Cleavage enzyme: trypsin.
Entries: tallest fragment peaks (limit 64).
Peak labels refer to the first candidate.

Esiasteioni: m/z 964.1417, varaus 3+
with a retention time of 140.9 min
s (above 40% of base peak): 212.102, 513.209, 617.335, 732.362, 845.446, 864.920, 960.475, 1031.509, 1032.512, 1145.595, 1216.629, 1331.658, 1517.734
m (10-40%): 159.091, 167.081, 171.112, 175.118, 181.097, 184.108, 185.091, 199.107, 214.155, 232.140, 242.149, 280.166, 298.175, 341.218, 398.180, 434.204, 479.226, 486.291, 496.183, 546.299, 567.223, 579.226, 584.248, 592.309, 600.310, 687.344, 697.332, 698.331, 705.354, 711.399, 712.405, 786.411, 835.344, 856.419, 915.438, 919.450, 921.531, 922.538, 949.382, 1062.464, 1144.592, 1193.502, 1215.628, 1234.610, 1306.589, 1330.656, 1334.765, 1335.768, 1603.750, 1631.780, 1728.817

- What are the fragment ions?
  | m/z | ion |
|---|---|
| 1216.629 | b11 |
| 175.118 | y1 |
| 1193.502 | y9 |
| 242.149 | b2 |
| 1603.750 | y13 |
| 949.382 | y7 |
| 341.218 | b3 |
| 1062.464 | y8 |
| 919.450 | b8 |
| 171.112 | b1 |
| 214.155 | a2 |
| 1306.589 | y10 |
| 280.166 | int(PSL-H2O) |
| 579.226 | y4 |
| 687.344 | b6-H2O |
| 786.411 | b7-H2O |
| 600.310 | b5-H2O |
| 835.344 | y6 |
| 298.175 | int(PSL) |
| 705.354 | b6 |

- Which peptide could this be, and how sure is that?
  (+57.02)-LAVYNSVDPSLAPSLLMLNQQC(+57.02)EDR, 85%